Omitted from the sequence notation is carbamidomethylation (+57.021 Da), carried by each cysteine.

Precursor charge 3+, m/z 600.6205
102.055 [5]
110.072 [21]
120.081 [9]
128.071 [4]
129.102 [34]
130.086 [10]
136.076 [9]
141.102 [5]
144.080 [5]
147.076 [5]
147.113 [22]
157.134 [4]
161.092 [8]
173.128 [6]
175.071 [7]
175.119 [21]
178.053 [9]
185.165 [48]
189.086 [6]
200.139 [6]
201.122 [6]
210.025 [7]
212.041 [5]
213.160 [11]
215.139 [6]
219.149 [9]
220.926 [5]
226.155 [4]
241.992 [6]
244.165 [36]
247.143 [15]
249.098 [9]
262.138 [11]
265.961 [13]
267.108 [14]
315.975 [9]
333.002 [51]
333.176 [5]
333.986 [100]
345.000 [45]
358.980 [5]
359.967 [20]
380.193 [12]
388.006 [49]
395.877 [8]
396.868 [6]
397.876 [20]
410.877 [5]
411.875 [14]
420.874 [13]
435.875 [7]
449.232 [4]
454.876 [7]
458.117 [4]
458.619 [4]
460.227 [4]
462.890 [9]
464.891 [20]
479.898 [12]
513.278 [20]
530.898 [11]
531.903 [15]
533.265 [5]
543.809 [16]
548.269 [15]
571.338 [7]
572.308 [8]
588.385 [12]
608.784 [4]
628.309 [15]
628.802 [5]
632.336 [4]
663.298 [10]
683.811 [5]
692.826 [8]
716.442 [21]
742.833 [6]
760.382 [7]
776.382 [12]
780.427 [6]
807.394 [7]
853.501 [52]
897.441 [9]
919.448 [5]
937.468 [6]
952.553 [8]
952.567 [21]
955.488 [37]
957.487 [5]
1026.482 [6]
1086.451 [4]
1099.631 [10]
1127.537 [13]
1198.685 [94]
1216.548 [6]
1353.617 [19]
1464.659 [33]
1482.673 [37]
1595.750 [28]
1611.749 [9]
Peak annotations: y1 +R (175.119); y5 (533.265); y6 +V (632.336); y7 +Q (760.382); y8 +H (897.441); y8++ (449.232); y9 +E (1026.482); y11++ +TQ (628.309); y12++ +E (692.826); y14 +NL (1611.749); b2 +TS (189.086); y12-H2O++ (683.811); a2 (161.092); immonium E (102.055); immonium H (110.072)
Assignment: TSNLETQEHQVSEAAR (prob. 90%)
Modified residues: none | Formula: C72H118N24O30 | Matched intensity: 9% | Bonds covered: 9 of 15 | Neutral mass: 1798.840 Da | Order not shown by the fragments: T1-S2, N3-L4, T6-Q7, S12-A15

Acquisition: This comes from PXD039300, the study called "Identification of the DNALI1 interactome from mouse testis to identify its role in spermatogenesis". The sample is from Mus musculus. Conditions of this sample: material: testis; genotype: Dnali1 knockout; treatment: anti-DNALI1 immunoprecipitation; extract: anti-DNALI1 immunoprecipitate; method: Orbitrap Fusion HCD DDA. Protease used: trypsin. The peak lists were processed by MaxQuant, which moves fragments of known charge to their 1+ m/z.